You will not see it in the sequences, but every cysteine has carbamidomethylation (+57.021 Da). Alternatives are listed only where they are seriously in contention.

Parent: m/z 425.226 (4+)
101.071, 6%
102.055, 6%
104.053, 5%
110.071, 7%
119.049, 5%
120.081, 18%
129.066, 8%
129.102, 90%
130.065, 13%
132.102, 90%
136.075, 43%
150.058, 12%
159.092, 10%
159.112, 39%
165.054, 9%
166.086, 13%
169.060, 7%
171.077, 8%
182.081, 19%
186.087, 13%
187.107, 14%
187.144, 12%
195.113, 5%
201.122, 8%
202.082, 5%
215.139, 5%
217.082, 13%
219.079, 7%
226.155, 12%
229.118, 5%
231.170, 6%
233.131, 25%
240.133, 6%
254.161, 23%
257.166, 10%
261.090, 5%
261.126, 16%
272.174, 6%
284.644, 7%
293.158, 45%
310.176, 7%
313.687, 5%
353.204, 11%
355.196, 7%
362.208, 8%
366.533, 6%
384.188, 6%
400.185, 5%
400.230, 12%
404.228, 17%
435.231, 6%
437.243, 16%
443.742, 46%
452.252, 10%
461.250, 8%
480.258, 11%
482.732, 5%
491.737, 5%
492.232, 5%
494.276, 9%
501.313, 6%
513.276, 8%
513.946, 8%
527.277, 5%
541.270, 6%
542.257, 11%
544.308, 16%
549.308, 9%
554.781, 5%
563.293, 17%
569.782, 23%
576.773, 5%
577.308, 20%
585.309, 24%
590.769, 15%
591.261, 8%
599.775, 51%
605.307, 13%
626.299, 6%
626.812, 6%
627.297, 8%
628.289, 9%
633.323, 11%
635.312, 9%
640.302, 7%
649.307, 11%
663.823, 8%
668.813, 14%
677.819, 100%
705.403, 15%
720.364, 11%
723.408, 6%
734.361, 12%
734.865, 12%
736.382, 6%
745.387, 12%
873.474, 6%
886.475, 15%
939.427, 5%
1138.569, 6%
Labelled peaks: 132.10 y1 +L, 231.17 y2 +V, 217.08 b2 +TD, 542.26 b10^2+, 599.78 b11^2+ +D, 400.19 b11^3+, 649.31 b12^2+ +V, 677.82 b13^2+ +G, 734.36 b14^2+ +L, 633.32 y12-NH3^2+, 590.77 b11-H2O^2+, 591.26 b11-NH3^2+, 640.30 b12-H2O^2+, 668.81 b13-H2O^2+, 110.07 immonium H, 734.87 b14^2+ 13C
Putative peptide: TDAKTRSHADDVGLVL (99%)
Modifications: none
Calculated monoisotopic mass: 1696.8744 Da
Intensity explained: 26%
Bonds covered: 7 of 15
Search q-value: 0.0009
Source protein: RNA binding protein fox-1 homolog 1 (RBFOX1, Q9NWB1)
Residues: 364-379
Precursor neutral mass: 1696.875 Da

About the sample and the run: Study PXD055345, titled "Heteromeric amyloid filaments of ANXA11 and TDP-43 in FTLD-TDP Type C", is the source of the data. The sample was obtained from Homo sapiens. Recorded for this sample: material: prefrontal cortex, sarkosyl-insoluble filament extract; clinical group: FTLD-TDP type C; extract: sarkosyl-insoluble, chymotrypsin digest; fraction: 1. The peptides result from digestion with chymotrypsin. Spectra were acquired by HCD fragmentation; the instrument was Q Exactive Plus.